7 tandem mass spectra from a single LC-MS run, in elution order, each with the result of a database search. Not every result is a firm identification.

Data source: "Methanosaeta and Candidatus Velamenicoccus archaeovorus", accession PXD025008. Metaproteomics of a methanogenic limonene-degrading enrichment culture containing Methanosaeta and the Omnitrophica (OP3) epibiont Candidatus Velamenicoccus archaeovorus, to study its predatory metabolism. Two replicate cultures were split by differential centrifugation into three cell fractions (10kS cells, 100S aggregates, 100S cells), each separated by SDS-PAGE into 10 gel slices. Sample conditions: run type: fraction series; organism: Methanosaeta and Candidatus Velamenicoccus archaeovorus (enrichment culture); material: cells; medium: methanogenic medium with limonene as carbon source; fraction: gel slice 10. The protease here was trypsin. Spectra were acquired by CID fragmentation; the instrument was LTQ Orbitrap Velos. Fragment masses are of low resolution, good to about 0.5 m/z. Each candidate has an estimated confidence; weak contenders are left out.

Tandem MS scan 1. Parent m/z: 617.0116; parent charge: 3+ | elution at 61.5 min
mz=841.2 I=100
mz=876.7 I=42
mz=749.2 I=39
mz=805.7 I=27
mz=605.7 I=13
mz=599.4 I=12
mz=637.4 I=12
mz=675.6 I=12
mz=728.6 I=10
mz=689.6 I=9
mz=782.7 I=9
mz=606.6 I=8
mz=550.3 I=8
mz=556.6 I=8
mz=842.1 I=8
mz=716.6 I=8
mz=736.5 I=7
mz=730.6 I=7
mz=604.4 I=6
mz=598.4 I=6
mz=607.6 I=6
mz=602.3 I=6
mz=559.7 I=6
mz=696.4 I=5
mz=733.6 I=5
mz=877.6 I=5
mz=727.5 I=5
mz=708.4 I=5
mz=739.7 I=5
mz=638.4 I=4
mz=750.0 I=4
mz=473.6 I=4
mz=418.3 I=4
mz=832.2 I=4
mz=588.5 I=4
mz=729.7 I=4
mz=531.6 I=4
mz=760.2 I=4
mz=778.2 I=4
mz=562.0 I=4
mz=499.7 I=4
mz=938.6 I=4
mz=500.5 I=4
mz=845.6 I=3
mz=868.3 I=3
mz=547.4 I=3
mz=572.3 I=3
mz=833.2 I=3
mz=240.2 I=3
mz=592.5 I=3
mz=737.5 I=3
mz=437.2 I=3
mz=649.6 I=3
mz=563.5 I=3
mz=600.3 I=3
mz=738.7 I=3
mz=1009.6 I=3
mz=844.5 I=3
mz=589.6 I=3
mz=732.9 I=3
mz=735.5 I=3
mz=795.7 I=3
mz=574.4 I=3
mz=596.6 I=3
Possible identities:
  GILSVC[Propionamide]KEPLVSIDFR at M+2	probable, 95%
Backbone bonds with an ion: 6 of 15
Annotation:
y3+ 437.2
y4+ 550.3
y5+ 637.4
y6+ 736.5
y11++ 689.6
y13++ 782.7
b10++ 556.6
b11++ 605.7
y5+ isotope 638.4
y6+ isotope 737.5

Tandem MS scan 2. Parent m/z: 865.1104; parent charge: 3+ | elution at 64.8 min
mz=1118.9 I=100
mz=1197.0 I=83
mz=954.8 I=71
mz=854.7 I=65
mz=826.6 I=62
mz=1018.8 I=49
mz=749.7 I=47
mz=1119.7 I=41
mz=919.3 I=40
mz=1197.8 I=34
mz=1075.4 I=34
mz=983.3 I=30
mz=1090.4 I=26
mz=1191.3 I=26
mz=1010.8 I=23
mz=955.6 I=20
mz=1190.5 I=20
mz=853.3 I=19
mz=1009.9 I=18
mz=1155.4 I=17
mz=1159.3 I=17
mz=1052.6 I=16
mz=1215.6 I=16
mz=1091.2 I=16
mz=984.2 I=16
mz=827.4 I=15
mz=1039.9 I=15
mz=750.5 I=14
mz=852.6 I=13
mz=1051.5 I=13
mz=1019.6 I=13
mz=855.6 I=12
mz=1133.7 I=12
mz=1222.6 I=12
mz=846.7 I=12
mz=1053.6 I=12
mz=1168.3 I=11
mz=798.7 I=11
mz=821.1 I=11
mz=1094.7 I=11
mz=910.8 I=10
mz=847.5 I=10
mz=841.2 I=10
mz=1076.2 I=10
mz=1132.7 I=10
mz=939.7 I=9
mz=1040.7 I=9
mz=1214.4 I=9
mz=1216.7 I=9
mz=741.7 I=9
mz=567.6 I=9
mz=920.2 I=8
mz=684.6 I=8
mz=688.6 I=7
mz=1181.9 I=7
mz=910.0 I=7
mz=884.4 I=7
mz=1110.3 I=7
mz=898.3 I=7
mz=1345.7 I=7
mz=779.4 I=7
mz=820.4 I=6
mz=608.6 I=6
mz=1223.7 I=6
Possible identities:
  AQGVSLQAEPLPPGLYRFEFDEK at M+2	secure, 98%
Backbone bonds with an ion: 11 of 22
Annotation:
y8+ 1133.7
y12++ 749.7
y14++ 854.7
y15++ 919.3
y16++ 954.8
y17++ 1018.8
y18++ 1075.4
y19++ 1118.9
y20++ 1168.3
y20+++ 779.4
y21++ 1197.0
b7+ 684.6
b9+ 884.4
b11+ 1094.7
b14+ 1345.7
y15-H2O++ 910.0

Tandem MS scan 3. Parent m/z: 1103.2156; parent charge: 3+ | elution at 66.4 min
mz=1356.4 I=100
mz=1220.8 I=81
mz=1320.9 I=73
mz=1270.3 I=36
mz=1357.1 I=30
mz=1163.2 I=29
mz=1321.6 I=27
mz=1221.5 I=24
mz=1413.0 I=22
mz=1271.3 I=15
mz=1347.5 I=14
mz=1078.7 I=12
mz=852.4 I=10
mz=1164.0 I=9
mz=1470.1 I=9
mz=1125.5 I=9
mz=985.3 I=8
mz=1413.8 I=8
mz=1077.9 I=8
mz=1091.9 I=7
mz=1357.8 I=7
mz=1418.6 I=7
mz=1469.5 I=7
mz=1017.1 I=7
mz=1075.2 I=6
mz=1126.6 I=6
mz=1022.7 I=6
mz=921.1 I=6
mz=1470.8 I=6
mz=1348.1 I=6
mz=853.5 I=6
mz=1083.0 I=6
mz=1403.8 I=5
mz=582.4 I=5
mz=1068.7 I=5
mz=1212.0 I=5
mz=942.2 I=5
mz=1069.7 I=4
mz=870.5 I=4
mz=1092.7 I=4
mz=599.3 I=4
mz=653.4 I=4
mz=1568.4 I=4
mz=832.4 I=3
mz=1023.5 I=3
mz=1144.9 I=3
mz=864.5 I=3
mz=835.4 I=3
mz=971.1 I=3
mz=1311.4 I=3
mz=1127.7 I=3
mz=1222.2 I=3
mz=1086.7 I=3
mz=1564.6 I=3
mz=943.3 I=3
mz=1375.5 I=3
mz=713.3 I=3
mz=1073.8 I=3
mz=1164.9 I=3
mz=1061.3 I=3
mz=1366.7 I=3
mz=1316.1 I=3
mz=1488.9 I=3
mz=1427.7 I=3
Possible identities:
  IEEFKM[Oxidation]GGISGPYPDSDTAGIGPVVLTPEWK at M+1	uncertain, 40%
  DTPGIMAQTGTADLPLHDGRAPPWLFSRMR	outside chance, 5%
Annotation (top candidate):
y9+ 1068.7
y10+ 1125.5
y13+ 1366.7
y16++ 835.4
b18++ 971.1
y26-H2O++ 1321.6
y10+ isotope 1126.6

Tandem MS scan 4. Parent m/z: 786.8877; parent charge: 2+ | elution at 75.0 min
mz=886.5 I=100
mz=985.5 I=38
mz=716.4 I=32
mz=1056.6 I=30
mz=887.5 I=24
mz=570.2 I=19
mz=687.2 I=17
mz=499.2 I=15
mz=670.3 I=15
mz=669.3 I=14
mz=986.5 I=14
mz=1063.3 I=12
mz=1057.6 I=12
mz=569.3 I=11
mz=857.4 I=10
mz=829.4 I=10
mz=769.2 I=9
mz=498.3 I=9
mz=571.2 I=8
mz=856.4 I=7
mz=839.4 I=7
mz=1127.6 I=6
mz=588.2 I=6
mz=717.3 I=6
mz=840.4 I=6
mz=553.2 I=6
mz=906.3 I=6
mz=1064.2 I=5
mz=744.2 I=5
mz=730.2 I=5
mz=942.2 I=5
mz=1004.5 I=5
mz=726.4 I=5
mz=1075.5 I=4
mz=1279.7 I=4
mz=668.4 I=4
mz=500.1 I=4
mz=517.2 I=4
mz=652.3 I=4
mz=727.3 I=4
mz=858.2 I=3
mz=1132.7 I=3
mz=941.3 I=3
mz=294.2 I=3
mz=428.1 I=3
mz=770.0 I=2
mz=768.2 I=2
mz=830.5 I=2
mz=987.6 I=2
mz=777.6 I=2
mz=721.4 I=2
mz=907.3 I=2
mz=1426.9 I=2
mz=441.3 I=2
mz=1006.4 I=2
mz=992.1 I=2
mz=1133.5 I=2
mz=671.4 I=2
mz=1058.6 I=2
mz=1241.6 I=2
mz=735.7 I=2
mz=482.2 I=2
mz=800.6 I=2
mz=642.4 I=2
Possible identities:
  ESN[Deamidated]NAAVGIFAGFFK	probable, 85%
  ESNN[Deamidated]AAVGIFAGFFK	outside chance, 10%
Backbone bonds with an ion: 10 of 14
Annotation (top candidate):
y2+ 294.2
y3+ 441.3
y4+ 498.3
y5+ 569.3
y6+ 716.4
y7+ 829.4
y8+ 886.5
y9+ 985.5
y10+ 1056.6
y11+ 1127.6
b5+ 517.2
b6+ 588.2
b7+ 687.2
b8+ 744.2
b9+ 857.4
b10+ 1004.5
b11+ 1075.5
b13+ 1279.7
b4-H2O+ 428.1
b5-H2O+ 499.2
b6-H2O+ 570.2
b7-H2O+ 669.3
b7-NH3+ 670.3
b8-H2O+ 726.4
b9-H2O+ 839.4
b7-NH3+ isotope 671.4
y6+ isotope 717.3
y7+ isotope 830.5
b9+ isotope 858.2
y8+ isotope 887.5
y10+ isotope 1057.6

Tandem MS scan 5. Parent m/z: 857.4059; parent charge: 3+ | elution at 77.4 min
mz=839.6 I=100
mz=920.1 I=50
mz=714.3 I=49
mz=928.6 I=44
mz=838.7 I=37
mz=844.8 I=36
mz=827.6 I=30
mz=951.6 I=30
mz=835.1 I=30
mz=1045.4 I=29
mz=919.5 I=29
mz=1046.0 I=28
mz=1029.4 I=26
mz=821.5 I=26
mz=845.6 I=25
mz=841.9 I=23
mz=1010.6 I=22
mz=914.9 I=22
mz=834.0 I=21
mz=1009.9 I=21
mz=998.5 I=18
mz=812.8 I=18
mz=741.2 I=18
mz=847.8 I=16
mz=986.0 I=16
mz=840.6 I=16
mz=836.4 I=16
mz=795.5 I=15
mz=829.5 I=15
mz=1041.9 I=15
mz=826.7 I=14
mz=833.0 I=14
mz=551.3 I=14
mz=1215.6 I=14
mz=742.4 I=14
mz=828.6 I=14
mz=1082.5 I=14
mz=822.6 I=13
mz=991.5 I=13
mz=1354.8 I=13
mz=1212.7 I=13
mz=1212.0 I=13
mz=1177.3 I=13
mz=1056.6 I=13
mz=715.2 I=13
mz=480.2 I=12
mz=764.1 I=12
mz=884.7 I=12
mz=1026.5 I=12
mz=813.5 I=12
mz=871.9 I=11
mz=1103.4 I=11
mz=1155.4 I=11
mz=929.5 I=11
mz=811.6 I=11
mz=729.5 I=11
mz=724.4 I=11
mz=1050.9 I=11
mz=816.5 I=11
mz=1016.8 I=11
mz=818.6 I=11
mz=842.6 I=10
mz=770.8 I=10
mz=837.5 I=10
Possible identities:
  NNLQEAAAGENLEWTTLYADFAK at M+1	outside chance, 35%
  N[Deamidated]NLQEAAAGENLEWTTLYADFAK	outside chance, 30%
  NN[Deamidated]LQEAAAGENLEWTTLYADFAK	outside chance, 15%
Annotation (top candidate):
y4+ 480.2
y5+ 551.3
y6+ 714.3
y7+ 827.6
y8+ 928.6
y9+ 1029.4
y10+ 1215.6
y12++ 729.5
y16++ 914.9
y18++ 986.0
y19++ 1050.9
b7+ 741.2
b10+ 998.5
b13+ 1354.8
b14++ 770.8
b15++ 821.5
b16++ 871.9
b20++ 1103.4
b7-NH3+ 724.4
y6+ isotope 715.2
y7+ isotope 828.6
y8+ isotope 929.5

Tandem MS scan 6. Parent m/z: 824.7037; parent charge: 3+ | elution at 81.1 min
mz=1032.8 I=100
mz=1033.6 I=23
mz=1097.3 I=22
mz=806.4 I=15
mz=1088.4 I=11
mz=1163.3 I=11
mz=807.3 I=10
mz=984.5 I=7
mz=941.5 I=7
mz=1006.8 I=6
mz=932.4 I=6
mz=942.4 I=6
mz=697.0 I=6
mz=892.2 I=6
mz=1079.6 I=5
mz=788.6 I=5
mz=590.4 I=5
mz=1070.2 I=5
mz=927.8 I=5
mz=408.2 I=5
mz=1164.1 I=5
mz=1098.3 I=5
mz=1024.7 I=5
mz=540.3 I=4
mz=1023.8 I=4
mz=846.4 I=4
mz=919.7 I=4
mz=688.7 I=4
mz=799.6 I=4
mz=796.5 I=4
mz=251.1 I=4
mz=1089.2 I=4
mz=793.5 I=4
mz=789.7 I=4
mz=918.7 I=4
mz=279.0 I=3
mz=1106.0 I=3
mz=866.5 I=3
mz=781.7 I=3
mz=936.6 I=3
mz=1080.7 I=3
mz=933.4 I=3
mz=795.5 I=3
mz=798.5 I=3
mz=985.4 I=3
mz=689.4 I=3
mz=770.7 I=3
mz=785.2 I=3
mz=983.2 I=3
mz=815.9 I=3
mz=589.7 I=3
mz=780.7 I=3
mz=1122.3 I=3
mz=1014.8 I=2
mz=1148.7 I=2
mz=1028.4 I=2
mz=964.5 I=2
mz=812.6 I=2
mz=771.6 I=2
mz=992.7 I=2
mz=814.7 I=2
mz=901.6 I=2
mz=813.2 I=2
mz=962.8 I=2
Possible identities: no peptide assigned

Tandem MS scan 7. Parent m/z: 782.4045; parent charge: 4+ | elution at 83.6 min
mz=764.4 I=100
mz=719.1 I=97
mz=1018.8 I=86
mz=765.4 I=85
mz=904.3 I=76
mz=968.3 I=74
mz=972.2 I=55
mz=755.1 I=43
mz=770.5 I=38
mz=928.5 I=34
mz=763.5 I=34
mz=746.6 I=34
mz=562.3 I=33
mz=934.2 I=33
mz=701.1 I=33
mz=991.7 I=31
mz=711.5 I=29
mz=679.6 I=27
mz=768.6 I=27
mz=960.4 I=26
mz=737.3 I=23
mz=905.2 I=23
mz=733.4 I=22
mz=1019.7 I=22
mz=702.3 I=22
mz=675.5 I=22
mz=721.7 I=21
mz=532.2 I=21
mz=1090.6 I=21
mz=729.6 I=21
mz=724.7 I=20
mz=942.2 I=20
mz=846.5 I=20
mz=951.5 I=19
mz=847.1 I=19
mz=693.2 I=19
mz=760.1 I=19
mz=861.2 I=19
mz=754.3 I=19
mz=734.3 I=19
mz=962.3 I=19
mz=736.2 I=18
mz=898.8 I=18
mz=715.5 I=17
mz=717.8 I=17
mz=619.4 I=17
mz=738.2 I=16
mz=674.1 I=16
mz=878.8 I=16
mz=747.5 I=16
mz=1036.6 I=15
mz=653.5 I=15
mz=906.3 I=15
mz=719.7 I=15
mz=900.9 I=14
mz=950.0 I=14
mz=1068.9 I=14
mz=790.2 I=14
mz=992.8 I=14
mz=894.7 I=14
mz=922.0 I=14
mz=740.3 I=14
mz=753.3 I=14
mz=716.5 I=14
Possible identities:
  VLLYGTASADVTQDIIDLLNNQYKQDSK at M+1	probable, 85%
Backbone bonds with an ion: 6 of 27
Annotation:
y14++ 846.5
y15++ 904.3
y16++ 968.3
y17++ 1018.8
y25+++ 934.2
y26+++ 972.2
b11+ 1090.6
b14++ 717.8
y10++ or a6+ 619.4